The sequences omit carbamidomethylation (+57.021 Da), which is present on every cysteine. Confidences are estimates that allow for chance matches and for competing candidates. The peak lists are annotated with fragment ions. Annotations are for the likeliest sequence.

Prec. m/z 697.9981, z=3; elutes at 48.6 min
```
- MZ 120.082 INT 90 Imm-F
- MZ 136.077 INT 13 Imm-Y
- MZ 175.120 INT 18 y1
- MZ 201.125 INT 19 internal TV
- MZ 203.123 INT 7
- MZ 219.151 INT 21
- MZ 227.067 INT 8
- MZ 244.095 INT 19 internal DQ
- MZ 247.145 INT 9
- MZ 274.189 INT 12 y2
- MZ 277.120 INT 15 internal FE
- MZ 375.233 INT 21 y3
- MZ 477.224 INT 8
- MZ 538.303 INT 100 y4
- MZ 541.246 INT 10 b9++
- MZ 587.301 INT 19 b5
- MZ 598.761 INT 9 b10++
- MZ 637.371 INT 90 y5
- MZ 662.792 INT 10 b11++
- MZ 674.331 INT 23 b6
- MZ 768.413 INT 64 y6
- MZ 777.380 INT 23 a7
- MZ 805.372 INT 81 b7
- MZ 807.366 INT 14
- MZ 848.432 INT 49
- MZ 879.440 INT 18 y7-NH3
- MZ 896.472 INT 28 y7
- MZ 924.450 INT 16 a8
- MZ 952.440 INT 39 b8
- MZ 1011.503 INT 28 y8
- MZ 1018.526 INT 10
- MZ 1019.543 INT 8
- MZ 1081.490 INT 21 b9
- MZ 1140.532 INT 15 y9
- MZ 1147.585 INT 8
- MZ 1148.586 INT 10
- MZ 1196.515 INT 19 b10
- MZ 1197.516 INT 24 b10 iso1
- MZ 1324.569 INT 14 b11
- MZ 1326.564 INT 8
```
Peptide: FARPDSMFEDQMVYTVR [0.99]
Modifications: none | Theoretical neutral mass: 2090.9554 Da | Matched intensity: 84% | Bond coverage: 12 of 16 | Protein's organism: Homo sapiens | Precursor neutral mass: 2090.972 Da | Order taken from the database: F1-D5

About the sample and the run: The sample was taken from Homo sapiens. MS2 fragmentation method: HCD.